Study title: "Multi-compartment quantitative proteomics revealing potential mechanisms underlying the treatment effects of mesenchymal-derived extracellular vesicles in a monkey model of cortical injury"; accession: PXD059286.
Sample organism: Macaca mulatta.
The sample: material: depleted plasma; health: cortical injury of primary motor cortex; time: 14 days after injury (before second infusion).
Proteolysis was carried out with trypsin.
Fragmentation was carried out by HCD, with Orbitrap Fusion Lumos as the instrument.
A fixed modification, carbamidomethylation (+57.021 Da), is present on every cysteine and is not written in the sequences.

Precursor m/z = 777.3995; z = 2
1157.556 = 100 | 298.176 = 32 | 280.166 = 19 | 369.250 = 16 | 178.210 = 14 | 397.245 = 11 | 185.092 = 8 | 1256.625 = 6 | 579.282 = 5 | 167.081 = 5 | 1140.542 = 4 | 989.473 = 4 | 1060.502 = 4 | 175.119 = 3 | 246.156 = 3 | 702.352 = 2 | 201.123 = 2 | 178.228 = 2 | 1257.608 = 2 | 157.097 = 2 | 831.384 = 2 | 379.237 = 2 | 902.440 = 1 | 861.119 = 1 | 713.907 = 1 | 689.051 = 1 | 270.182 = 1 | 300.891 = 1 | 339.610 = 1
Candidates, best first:
1. PSLVPASAENVNEAR [firm]
PTMs: none
Elemental formula: C65H108N20O24
Monoisotopic mass: 1552.7845 Da
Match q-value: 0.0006
Precursor neutral mass: 1552.784 Da
Assigned peaks:
1157.556  y11
298.176  b3
280.166  b3-H2O
369.250  a4
397.245  b4
185.092  b2
1256.625  y12
579.282  y11++
167.081  b2-H2O
989.473  y9
1060.502  y10
175.119  y1
246.156  y2
702.352  y6
201.123  int SL
157.097  a2
379.237  b4-H2O
902.440  y8
270.182  a3